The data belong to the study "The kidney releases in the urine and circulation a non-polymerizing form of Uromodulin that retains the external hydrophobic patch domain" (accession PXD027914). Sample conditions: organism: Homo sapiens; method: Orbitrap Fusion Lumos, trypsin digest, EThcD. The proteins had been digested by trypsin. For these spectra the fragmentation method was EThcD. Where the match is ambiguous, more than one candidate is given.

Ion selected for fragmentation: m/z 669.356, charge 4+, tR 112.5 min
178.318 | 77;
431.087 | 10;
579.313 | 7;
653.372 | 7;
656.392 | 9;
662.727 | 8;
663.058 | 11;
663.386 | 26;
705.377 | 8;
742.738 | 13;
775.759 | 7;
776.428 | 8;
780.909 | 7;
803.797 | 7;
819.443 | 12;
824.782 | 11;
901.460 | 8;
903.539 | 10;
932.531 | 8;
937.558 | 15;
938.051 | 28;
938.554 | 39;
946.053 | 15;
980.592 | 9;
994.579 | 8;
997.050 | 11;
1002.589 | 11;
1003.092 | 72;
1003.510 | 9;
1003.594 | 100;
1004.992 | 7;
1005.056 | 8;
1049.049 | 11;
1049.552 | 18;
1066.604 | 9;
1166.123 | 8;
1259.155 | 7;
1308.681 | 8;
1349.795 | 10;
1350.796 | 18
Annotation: 780.909 -> y15++; 742.738 -> y22+++; 775.759 -> y23+++; 824.782 -> y24+++; 1049.049 -> z21++; 819.443 -> z24+++; 579.313 -> c5; 1166.123 -> c23++; 1259.155 -> c25++; 1049.552 -> z21++ isotope
Putative peptide: SDFVIKPAQGAGGDGILVVADRFEGR [65%] or SDFVIKPAQGAGGDGIIVVADRFEGR [25%]
Leucine and isoleucine cannot be told apart here.
Neutral mass: 2673.395 Da